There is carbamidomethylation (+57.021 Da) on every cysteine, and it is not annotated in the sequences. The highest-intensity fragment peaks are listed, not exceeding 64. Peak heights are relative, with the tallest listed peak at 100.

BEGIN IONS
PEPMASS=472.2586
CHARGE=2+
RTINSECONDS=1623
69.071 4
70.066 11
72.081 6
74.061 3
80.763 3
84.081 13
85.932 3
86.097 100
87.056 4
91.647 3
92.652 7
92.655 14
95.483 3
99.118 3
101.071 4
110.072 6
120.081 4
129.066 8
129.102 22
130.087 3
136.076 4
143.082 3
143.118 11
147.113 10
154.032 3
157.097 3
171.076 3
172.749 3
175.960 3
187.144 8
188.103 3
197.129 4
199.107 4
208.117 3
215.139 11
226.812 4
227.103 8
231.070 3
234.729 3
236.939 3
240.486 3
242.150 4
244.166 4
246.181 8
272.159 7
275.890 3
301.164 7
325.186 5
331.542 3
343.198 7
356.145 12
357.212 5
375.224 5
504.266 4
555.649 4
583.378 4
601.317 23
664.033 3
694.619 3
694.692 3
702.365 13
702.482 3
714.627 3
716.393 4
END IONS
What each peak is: y1 +K 147.113; y2 +V 246.181; y3 +E 375.224; y4 +E 504.266; y5 +P 601.317; y5 2+ 301.164; y6 +T 702.365; b2 +AG 129.066; b3 +I 242.150; b4 +T 343.198; y1-H2O 129.102; y1-NH3 130.087; y3-H2O 357.212; b4-H2O 325.186; a2 101.071; int(IT-CO) 187.144; int(IT-H2O) 197.129; int(TP) 199.107; int(IT) 215.139; int(PE) 227.103; int(GIT) 272.159; int(PEE) 356.145; immonium P 70.066; immonium V 72.081; immonium T 74.061; immonium K-NH3 84.081; immonium L/I 86.097
Candidates, best first:
1) AGITPEEVK, almost certain, 99%
Monoisotopic mass: 942.5022 Da
Matched intensity: 69%
Cleavages seen: 7 of 8
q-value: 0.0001
Taxon: Sparus aurata
Precursor neutral mass: 942.503 Da

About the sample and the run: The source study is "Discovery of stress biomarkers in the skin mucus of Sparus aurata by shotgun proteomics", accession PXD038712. The sample analysed here came from Sparus aurata. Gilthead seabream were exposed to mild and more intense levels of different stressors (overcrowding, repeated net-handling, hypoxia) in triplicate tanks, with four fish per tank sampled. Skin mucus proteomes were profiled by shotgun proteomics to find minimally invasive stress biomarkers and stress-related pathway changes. Proteins were digested with trypsin. The mass spectrometer used for acquisition was Q Exactive.